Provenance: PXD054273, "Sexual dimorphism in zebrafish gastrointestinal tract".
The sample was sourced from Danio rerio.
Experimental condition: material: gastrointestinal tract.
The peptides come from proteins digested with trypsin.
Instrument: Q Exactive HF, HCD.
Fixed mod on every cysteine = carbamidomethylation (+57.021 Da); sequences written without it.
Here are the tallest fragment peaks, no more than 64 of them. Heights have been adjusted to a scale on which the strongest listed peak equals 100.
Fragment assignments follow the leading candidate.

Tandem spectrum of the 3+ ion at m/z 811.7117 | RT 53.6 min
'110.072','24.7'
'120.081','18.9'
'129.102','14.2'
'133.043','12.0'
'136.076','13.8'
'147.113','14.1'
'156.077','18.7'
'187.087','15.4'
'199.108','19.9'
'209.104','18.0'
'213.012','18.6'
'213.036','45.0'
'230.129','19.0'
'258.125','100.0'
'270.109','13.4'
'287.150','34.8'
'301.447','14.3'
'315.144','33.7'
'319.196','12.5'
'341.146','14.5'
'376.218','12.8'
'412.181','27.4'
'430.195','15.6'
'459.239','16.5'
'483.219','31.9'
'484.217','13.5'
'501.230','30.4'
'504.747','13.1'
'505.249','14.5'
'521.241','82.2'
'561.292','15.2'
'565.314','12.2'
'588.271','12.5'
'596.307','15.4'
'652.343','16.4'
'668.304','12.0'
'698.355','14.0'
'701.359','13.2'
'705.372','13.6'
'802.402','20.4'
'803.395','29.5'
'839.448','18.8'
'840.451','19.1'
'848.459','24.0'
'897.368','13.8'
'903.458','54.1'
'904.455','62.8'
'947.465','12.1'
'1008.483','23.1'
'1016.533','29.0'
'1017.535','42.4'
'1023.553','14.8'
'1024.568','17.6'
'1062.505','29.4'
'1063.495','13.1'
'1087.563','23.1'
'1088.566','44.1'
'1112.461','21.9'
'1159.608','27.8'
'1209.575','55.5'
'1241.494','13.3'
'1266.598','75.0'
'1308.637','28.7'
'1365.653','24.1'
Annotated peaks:
mz,ion
147.113,y1
521.241,y5
668.304,y6
897.368,y8
1112.461,y10
1241.494,y11
565.314,b5
652.343,b6
848.459,b8
1008.483,b9
504.747,b9++
561.292,b10++
1062.505,b20++
129.102,y1-H2O
110.072,Imm-H
120.081,Imm-F
133.043,Imm-C(cam)
505.249,b9++ iso1
Candidates, best first: {"INTHVSPVCLAETNDNFPGGM(diox)K": "85%"}
Mods: dioxidation on M21 | Molecular formula: C102H161N29O36S2 | Theoretical neutral mass: 2432.1100 Da | Error: +1.3 ppm | Matched intensity: 24% | Bond coverage: 12 of 21 | Neutral mass: 2432.113 Da